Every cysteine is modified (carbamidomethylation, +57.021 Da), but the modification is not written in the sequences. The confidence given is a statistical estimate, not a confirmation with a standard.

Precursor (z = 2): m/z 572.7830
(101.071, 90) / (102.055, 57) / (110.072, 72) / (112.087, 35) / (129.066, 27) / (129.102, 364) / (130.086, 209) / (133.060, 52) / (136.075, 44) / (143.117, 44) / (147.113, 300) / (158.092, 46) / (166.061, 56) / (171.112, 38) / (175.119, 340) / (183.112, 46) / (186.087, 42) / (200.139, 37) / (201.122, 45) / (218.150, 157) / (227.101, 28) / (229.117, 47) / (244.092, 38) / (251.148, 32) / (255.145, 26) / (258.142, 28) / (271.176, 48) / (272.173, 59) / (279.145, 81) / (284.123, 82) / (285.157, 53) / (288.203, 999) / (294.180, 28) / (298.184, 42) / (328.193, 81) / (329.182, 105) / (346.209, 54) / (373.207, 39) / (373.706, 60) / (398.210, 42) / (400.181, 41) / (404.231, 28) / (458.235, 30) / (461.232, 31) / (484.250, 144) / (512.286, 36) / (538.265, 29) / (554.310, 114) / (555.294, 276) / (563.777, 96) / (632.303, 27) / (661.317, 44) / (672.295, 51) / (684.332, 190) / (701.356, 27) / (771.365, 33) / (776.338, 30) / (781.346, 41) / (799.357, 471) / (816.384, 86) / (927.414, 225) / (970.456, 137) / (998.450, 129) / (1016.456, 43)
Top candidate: [Formyl]-IRADAEDQAK
Confidence: 85%
Competing matches: none of these (prob. 15%)
Modifications: formylation on the N-terminus
Monoisotopic mass: 1143.5520 Da
Precursor mass error: -0.5 ppm
Bond coverage: 8 of 9
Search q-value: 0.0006
Protein match: Na(+)/dicarboxylate cotransporter 3 (Slc13a3, Q91Y63)
Residues the ladder does not order: I1-R2
Fragment annotation:
* 147.113 = y1+
* 218.150 = y2+
* 346.209 = y3+
* 461.232 = y4+
* 661.317 = y6+
* 776.338 = y7+
* 298.184 = b2+
* 484.250 = b4+
* 555.294 = b5+
* 684.332 = b6+
* 799.357 = b7+
* 400.181 = b7++
* 927.414 = b8+
* 998.450 = b9+
* 129.102 = y1-H2O+
* 130.086 = y1-NH3+
* 200.139 = y2-H2O+
* 201.122 = y2-NH3+
* 329.182 = y3-NH3+
* 538.265 = b5-NH3+
* 781.346 = b7-H2O+
* 771.365 = a7+
* 970.456 = a9+
* 563.777 = precursor-H2O++
* 244.092 = int. DQ
* 101.071 = imm(Q)
* 102.055 = imm(E)
* 112.087 = imm(R-NH3)

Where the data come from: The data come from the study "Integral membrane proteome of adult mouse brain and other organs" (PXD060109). Sample organism: Mus musculus. Experimental condition: genotype: wild type; material: kidney; extract: integral membrane fraction (carbonate-extracted); time: adult. Proteins were digested with trypsin.